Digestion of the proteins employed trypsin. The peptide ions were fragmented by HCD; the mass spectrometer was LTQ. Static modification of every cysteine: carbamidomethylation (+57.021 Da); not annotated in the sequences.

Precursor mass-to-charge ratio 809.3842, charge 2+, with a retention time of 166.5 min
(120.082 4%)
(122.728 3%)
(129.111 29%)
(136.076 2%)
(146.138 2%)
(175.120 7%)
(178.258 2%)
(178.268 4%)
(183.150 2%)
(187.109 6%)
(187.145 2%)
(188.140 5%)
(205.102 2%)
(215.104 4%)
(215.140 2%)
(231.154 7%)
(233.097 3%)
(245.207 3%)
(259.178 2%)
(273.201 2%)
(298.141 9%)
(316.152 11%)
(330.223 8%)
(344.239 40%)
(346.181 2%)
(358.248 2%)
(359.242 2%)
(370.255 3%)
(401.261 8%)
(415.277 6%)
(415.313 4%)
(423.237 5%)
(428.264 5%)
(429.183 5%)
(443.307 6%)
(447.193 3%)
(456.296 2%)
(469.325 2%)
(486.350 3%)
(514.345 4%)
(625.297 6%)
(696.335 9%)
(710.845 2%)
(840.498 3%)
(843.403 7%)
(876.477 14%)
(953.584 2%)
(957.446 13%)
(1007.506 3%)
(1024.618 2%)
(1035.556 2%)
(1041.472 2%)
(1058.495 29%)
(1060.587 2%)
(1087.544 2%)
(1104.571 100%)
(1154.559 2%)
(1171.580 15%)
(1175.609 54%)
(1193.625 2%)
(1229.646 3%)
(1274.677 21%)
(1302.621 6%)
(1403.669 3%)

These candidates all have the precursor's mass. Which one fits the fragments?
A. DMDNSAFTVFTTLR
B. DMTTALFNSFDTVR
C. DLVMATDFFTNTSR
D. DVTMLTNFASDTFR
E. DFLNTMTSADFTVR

Which one? D, DVTMLTNFASDTFR. Tally of matched b and y ions: 1 for A, 1 for B, 1 for C, 13 for D and 1 for E.

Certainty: 99%
Peaks accounted for: y9+ at 1058.495 | y10+ at 1171.580 | y8+ at 957.446 | b3+ at 316.152 | b3-H2O+ at 298.141 | y6+ at 696.335 | y7+ at 843.403 | y1+ at 175.120 | a2+ at 187.109 | y5+ at 625.297 | y11+ at 1302.621 | b4-H2O+ at 429.183 | y3+ at 423.237 | b2+ at 215.104 | Imm-F at 120.082 | y12+ at 1403.669 | b4+ at 447.193 | y10-NH3+ at 1154.559 | y9-NH3+ at 1041.472 | internal TML at 346.181